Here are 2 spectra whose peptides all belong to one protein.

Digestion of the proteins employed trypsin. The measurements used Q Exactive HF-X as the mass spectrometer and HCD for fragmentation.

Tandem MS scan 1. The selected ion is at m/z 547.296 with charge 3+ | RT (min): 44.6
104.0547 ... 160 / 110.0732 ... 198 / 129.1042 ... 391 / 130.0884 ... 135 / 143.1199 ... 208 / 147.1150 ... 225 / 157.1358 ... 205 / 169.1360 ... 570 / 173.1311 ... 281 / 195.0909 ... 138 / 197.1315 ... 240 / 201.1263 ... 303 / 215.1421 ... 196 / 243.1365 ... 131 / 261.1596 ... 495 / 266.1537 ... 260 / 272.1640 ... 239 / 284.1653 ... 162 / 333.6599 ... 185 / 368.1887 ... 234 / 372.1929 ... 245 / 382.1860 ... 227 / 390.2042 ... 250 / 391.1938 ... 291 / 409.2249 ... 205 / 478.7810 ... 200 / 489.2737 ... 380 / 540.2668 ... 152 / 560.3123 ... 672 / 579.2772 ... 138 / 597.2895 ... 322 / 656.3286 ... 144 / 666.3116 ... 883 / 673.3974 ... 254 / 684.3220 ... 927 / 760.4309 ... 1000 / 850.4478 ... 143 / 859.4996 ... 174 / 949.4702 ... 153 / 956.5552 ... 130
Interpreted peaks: 147.1150 is y(1) +K; 261.1596 is y(2) +N; 390.2042 is y(3) +E; 489.2737 is y(4) +V; 560.3123 is y(5) +A; 673.3974 is y(6) +L; 760.4309 is y(7) +S; 859.4996 is y(8) +V; 956.5552 is y(9) +P; 478.7810 is y(9)^2+; 195.0909 is b(2) +HG; 409.2249 is b(4) +LT; 540.2668 is b(5) +M; 597.2895 is b(6) +G; 684.3220 is b(7) +S; 391.1938 is b(8)^2+ +P; 129.1042 is y(1)-H2O; 130.0884 is y(1)-NH3; 372.1929 is y(3)-H2O; 579.2772 is b(6)-H2O; 666.3116 is b(7)-H2O; 333.6599 is b(7)-H2O^2+; 382.1860 is b(8)-H2O^2+; 949.4702 is b(10)-H2O; 656.3286 is a(7); 169.1360 is int(PV-CO); 173.1311 is int(SL-CO); 197.1315 is int(PV); 201.1263 is int(SL); 215.1421 is int(LT); 266.1537 is int(SPV-H2O); 272.1640 is int(GLT); 284.1653 is int(SPV); 104.0547 is imm(M); 110.0732 is imm(H)
Likeliest peptide: HGLTMGSPVSLAVENK
Confidence in the match: 99%

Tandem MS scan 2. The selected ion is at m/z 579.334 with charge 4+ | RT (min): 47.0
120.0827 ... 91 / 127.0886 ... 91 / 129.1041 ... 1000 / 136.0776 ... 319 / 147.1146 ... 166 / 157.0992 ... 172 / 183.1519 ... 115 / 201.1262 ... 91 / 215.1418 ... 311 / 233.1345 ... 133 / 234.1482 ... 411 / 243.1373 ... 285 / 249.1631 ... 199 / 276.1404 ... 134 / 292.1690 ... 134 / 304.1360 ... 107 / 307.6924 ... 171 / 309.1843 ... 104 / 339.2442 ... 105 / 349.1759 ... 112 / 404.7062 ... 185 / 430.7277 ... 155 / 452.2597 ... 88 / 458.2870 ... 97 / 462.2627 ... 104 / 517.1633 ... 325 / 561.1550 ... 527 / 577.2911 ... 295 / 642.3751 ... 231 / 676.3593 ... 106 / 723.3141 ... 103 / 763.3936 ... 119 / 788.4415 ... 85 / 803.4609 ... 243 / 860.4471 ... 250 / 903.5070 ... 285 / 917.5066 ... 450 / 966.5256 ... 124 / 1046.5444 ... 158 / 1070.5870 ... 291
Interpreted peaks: 147.1146 is y(1) +K; 234.1482 is y(2) +S; 349.1759 is y(3) +D; 462.2627 is y(4) +I; 577.2911 is y(5) +D; 676.3593 is y(6) +V; 763.3936 is y(7) +S; 860.4471 is y(8) +P; 430.7277 is y(8)^2+; 1070.5870 is y(10) +PL; 788.4415 is y(14)^2+; 157.0992 is b(2) +GV; 304.1360 is b(3) +M[Oxidation]; 642.3751 is b(6) +KPI; 129.1041 is a(2); 276.1404 is a(3); 215.1418 is int(TL); 292.1690 is int(YK); 339.2442 is int(KPI); 136.0776 is imm(Y)
Likeliest peptide: GVM[Oxidation]KPIPTLYKPLPSVDIDSK
Confidence in the match: 99%

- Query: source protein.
  Chorismate synthase (aroC, A0A2R8A3T9, Carnobacterium divergens).

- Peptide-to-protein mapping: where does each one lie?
  HGLTMGSPVSLAVENK (64-79), GVMKPIPTLYKPLPSVDIDSK (308-328).

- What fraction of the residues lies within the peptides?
  10% coverage, from 37 of 388 residues.